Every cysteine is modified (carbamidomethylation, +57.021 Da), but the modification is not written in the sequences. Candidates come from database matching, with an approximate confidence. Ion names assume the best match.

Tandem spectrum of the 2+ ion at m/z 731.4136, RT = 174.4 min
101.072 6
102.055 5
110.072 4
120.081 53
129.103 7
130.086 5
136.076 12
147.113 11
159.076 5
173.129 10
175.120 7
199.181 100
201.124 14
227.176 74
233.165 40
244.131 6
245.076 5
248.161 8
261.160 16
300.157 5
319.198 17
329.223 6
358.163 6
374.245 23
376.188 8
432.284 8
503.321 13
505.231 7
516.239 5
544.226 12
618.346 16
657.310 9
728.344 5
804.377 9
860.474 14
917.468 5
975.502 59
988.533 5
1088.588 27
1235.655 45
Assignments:
102.055,imm. E
120.081,imm. F
129.103,y1-H2O
130.086,y1-NH3
147.113,y1
199.181,a2
227.176,b2
233.165,int IF-CO
245.076,int DE
248.161,y2
261.160,int IF
300.157,int IDA
319.198,y3
358.163,int IDE
374.245,b3
376.188,int FID
432.284,y4
503.321,y5
505.231,int FIDE
618.346,y6
860.474,y8
975.502,y9
1088.588,y10
1235.655,y11
Assignment: IIFIDEIDAIATK
Posterior probability: 99%
Modifications: none
Calculated mass: 1460.8126 Da
Mass error: +0.0 ppm
Backbone bonds with an ion: 10 of 12
Observed mass: 1460.813 Da

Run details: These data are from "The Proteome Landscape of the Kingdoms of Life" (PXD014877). Enzymatic digestion was performed using trypsin. The spectra come from Q Exactive, and fragmentation was by HCD.